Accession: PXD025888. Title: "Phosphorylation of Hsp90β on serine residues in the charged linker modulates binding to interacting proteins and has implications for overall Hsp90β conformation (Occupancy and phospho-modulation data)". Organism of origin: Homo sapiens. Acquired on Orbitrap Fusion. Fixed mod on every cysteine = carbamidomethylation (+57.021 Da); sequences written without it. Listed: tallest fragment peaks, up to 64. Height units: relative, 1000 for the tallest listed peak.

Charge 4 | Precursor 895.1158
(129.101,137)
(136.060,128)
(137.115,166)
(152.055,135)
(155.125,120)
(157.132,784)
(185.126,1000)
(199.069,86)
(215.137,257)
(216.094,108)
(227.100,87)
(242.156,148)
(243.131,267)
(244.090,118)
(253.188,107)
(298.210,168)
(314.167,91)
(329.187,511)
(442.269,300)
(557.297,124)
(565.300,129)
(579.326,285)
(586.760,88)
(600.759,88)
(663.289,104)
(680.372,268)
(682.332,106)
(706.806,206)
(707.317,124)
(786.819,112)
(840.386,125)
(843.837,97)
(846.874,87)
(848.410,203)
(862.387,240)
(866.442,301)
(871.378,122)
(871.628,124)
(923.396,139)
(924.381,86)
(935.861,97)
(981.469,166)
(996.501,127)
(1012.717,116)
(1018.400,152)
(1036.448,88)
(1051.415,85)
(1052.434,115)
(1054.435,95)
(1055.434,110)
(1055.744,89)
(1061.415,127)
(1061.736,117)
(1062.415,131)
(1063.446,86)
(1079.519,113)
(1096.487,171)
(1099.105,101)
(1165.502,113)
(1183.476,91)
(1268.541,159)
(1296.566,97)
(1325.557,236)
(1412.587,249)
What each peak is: y1+ +K[Label:13C(6)15N(2)] = 155.125, y2+ +S = 242.156, y3+ +S = 329.187, y4+ +L = 442.269, y5+ +H = 579.326, y6+ +T = 680.372, y7+ +W = 866.442, y8+ +D = 981.469, y9+ +D = 1096.487, y11+ +GD = 1268.541, y12+ +G = 1325.557, y12++ = 663.289, y13+ +S = 1412.587, y13++ = 706.806, y14++ +C = 786.819, y15++ +N = 843.837, b2+ +IA = 185.126, b3+ +L = 298.210, b10++ = 586.760, y1-H2O+ = 137.115, y17-H2O++ = 935.861, b7-H3PO4+ = 682.332, a2+ = 157.132, int(LE-CO) = 215.137, int(PE) = 227.100, int(LE) = 243.131, int(ALE) = 314.167, y13++ M+1 = 707.317
Peptide call: IALES[Phospho]EGR[Label:13C(6)15N(4)]PEEQMESDNCSGGDDDWTHLSSK[Label:13C(6)15N(2)]
Certainty: low
Competing matches: IALESEGR[Label:13C(6)15N(4)]PEEQMES[Phospho]DNCSGGDDDWTHLSSK[Label:13C(6)15N(2)], low
The doubt is over which residue is modified.
Source protein: Sequestosome-1 (SQSTM1, Q13501); Species: Homo sapiens